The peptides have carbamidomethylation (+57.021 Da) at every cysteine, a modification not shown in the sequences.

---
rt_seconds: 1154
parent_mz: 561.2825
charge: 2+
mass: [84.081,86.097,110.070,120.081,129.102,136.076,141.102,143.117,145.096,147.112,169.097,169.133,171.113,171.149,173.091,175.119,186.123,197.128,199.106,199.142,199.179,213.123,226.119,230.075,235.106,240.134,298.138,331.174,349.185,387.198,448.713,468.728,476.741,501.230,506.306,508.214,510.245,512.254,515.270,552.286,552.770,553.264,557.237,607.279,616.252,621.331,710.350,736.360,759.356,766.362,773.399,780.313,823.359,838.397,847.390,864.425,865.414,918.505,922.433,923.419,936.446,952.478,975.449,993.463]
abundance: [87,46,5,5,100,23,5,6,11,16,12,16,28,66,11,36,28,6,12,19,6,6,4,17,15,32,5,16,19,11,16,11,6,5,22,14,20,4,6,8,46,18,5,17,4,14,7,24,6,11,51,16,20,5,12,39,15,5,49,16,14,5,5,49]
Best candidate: KEQDDFALR
ID confidence: high
Chemical formula: C48H76N14O17; Monoisotopic mass: 1120.5513 Da; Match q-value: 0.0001; Protein: acetyl-CoA C-acyltransferase (PSYICH_LOCUS14316, A0A9P0DD85); Species: Psylliodes chrysocephalus; Residues whose order the peaks leave open: F6-L8
Ion assignments:
84.081	imm K-NH3
993.463	y8
552.770	parent-NH3^2+
86.097	imm L/I
864.425	y7
175.119	y1
240.134	b2-H2O
736.360	y6
506.306	y4
621.331	y5
847.390	y7-NH3
120.081	imm F
501.230	b4
975.449	y8-H2O
616.252	b5

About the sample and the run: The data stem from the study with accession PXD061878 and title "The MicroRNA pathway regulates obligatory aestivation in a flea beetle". Source organism: Psylliodes chrysocephalus. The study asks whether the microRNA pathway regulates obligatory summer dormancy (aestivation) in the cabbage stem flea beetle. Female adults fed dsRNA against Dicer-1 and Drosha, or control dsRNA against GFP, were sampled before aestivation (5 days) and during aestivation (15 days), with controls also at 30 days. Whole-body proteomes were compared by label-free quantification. The sample: material: whole body, adult females (pool of 4). For digestion, trypsin was used. Acquisition: HCD on Q Exactive.